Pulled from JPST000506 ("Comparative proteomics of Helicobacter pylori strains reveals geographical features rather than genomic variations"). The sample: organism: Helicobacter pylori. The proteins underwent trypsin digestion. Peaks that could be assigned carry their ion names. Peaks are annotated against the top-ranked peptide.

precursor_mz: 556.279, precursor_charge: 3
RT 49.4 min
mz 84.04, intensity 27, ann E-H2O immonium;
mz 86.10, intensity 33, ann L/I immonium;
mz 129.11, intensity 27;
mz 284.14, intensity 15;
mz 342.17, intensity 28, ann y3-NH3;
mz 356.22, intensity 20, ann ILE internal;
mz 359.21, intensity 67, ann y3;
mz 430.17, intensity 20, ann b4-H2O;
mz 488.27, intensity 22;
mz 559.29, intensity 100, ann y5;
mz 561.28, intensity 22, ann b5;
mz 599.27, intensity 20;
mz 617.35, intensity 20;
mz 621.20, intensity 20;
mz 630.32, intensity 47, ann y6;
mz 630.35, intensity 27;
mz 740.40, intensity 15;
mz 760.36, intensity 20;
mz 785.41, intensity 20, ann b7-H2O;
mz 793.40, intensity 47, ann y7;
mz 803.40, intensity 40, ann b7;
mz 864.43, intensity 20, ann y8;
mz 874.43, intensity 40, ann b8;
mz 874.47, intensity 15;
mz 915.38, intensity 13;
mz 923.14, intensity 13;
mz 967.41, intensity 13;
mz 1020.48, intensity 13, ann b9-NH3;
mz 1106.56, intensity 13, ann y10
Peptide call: MNTTILEAYAAEPSR - highly likely
Modified residues: none | Molecular formula: C71H115N19O25S | Bond coverage: 6 of 14